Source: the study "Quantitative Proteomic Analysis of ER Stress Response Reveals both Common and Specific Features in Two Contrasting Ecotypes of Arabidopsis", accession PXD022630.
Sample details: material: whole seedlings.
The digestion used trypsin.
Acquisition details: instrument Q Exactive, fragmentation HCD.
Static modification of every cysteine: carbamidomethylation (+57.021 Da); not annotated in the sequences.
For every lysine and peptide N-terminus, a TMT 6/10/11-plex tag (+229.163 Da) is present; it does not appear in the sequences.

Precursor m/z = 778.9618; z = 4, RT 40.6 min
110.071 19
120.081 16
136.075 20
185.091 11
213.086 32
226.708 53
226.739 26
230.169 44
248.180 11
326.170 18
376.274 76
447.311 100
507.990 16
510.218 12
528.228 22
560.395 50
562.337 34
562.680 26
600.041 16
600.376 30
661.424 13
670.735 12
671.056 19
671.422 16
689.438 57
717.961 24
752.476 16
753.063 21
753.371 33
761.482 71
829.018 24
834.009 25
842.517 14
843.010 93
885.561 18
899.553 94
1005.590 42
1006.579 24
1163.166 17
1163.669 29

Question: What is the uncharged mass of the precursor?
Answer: Computed: 3111.818 Da. Method: (m/z − 1.00728) × 4.

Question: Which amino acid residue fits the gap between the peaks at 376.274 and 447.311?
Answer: The gap amounts to 71.037; the matching residue is alanine (A) at residue mass 71.037.

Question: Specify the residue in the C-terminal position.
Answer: It is lysine (K).

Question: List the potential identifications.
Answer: KKFETLSYLPDLSDVELAK [0.99]

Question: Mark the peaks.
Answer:
120.081 Imm-F
136.075 Imm-Y
185.091 int(PD-28)
213.086 int(PD)
230.169 tag ion
326.170 int(LPD)
376.274 y1
447.311 y2
507.990 b7(3+)
528.228 int(PDLSD)
560.395 y3
562.337 b8(3+)
562.680 b8(3+)+i
600.041 b9(3+)
600.376 b9(3+)+i
661.424 b5(2+)
670.735 b11(3+)
671.422 y4-18
689.438 y4
717.961 b6(2+)
752.476 b7-18(2+)
761.482 b7(2+)
834.009 b8-18(2+)
843.010 b8(2+)
899.553 b9(2+)
1005.590 b11(2+)
1163.166 b14(2+)
1163.669 b14(2+)+i

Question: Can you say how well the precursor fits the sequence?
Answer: From the calculated m/z, 778.9633, an error of -2.0 ppm follows.

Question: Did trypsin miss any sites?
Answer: 2 found, after K1 and K2.

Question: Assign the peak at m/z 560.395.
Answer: The ion y3 gives the peak at m/z 560.395; it corresponds to the last 3 residues (LAK), charge 1+.

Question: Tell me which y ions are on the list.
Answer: y1, y2, y3 and y4.